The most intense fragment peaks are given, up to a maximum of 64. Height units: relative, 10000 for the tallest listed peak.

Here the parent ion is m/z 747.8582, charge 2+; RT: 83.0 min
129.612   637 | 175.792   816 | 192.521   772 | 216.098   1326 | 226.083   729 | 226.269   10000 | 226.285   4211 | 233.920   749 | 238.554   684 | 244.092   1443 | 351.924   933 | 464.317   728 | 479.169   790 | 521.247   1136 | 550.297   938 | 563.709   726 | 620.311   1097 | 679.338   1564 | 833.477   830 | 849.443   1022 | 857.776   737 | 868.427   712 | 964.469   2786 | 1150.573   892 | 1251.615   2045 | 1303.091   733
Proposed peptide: NETSVDAVELFDR, very strong, 99%
Modifications: none
Elemental formula: C63H99N17O25
Cleavages seen: 6 of 12
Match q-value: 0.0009
Measured neutral mass: 1493.702 Da
Stretches of unproven order: N1-E2, S4-V5, A7-V8, L10-R13
Fragment ions: {"y4": 550.30, "y5": 679.34, "y7": 849.44, "y8": 964.47, "y10": 1150.57, "y11": 1251.62, "b2": 244.09, "b2-H2O": 226.08, "a2": 216.10}

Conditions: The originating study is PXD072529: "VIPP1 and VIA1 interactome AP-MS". Species in the dataset: Synechocystis sp. PCC 6803 and Chlamydomonas reinhardtii. Recorded for this sample: extract: co-immunoprecipitation eluate, in-gel trypsin digest. Proteolytic enzyme: trypsin. Fragmentation | HCD.